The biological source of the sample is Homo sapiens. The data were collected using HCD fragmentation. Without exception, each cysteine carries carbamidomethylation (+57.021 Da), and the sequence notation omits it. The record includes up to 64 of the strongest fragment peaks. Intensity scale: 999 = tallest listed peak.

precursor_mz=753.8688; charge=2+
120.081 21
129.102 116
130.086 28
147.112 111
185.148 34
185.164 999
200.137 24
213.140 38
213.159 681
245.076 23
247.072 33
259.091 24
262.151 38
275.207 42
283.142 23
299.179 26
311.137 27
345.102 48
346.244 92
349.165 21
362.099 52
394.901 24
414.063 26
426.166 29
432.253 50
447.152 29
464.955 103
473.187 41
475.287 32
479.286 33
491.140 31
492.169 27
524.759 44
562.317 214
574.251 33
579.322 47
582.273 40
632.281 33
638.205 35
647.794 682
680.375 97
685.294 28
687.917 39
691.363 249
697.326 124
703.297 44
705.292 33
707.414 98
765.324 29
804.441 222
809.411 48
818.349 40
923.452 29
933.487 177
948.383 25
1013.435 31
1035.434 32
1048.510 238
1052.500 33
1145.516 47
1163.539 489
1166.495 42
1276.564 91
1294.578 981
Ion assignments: y1-H2O (129.102), y1-NH3 (130.086), y1 (147.112), a2 (185.164), int. AK (200.137), b2 (213.159), int. DE (245.076), int. MD (247.072), y2 (275.207), y3 (346.244), int. MDD (362.099), int. DDEI (473.187), y4 (475.287), int. MDDE (491.140), y9^2+ (524.759), y5 (562.317), b5 (574.251), y10^2+ (582.273), y11^2+ (647.794), y6 (691.363), y12^2+ (697.326), b6 (703.297), y7 (804.441), y8 (933.487), y9 (1048.510), y10-H2O (1145.516), y10 (1163.539), y11-H2O (1276.564), y11 (1294.578)
Best hit: LVMDDEIESEAKK, 99%
Formula: C63H107N15O25S
Calculated monoisotopic mass: 1505.7283 Da
Backbone bonds with an ion: 12 of 12
Source protein: Nexilin (NEXN, Q0ZGT2)
Protein's organism: Homo sapiens
Observed mass: 1505.723 Da